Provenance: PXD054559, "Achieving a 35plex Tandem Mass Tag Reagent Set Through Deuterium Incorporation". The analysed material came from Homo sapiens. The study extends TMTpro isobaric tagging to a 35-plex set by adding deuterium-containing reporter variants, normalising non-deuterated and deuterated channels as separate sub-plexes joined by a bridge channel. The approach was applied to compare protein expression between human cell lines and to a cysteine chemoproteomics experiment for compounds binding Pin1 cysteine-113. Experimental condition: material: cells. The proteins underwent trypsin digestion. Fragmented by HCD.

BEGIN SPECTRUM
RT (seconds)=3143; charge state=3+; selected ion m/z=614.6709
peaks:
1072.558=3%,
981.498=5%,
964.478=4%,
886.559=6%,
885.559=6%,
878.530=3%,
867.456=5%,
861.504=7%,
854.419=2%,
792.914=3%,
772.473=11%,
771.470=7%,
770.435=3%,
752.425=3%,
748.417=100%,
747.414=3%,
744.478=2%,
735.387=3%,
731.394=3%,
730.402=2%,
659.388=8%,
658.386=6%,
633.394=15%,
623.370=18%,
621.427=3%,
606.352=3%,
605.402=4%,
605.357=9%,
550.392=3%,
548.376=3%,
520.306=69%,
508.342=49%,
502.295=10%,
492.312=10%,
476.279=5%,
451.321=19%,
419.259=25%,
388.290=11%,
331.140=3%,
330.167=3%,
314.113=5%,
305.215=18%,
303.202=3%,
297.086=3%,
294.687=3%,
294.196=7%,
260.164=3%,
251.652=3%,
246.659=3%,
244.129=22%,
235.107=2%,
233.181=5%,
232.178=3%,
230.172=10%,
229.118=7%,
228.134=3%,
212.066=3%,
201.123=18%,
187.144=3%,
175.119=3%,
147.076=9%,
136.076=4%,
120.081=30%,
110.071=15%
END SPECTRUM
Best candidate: [TMTpro]-NTIDINN[Ammonia-loss]FDGK[TMTpro]
Chance of being right: 0.55
Alternatives: [TMTpro]-NTIDIN[Ammonia-loss]NFDGK[TMTpro] - 0.20; something else - 0.25
Precursor neutral mass: 1840.991 Da
Interpreted peaks (first sequence): 120.08 is immonium F; 201.12 is internal-ID-CO; 212.07 is internal-NN[Ammonia-loss]; 228.13 is internal-IN; 229.12 is internal-ID; 305.22 is tag ion; 330.17 is internal-TID; 419.26 is b1; 451.32 is y1; 492.31 is a2; 502.30 is b2-H2O; 508.34 is y2; 520.31 is b2; 605.36 is y3-H2O; 605.40 is a3; 623.37 is y3; 633.39 is b3; 730.40 is b4-H2O; 731.39 is b4-NH3; 748.42 is b4; 752.43 is y4-H2O; 770.44 is y4; 861.50 is b5; 867.46 is y5; 964.48 is y6-NH3; 981.50 is y6; 1072.56 is b7